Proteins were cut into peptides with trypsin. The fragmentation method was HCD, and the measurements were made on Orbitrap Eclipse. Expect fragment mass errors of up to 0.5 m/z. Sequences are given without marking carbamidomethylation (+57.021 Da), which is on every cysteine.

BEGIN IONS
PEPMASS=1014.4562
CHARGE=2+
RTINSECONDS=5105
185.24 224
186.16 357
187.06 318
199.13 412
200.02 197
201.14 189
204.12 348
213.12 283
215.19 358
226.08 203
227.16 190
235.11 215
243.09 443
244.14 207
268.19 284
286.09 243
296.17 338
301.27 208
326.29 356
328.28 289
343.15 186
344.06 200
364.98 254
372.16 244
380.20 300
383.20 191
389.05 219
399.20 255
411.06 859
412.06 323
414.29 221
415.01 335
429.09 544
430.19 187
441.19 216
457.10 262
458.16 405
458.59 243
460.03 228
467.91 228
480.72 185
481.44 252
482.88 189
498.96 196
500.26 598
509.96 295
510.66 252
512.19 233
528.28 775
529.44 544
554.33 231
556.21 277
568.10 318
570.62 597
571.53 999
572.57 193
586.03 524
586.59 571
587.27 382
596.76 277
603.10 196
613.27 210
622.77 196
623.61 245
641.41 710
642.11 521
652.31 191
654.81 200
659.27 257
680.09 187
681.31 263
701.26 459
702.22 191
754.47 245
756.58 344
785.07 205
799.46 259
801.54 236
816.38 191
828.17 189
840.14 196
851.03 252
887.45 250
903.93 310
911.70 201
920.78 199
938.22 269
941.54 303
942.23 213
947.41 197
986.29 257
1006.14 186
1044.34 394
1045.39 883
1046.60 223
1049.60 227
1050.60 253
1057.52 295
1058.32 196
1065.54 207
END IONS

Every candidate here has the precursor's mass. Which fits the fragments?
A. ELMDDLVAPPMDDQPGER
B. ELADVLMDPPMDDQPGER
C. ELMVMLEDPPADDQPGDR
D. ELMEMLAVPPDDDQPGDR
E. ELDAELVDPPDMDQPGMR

B, namely ELADVLMDPPMDDQPGER.

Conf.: 99%
What each peak is: 458.16 = y4, 586.03 = y5, 701.26 = y6, 816.38 = y7, 947.41 = y8, 1044.34 = y9, 571.53 = y10^2, 243.09 = b2, 429.09 = b4, 528.28 = b5, 641.41 = b6, 887.45 = b8, 343.15 = y3-H2O, 344.06 = y3-NH3, 441.19 = y4-NH3, 296.17 = b3-H2O, 411.06 = b4-H2O, 754.47 = b7-H2O, 215.19 = a2, 613.27 = a6, 286.09 = a3 or y2-H2O, 412.06 = b4-H2O 13C, 430.19 = b4 13C, 702.22 = y6 13C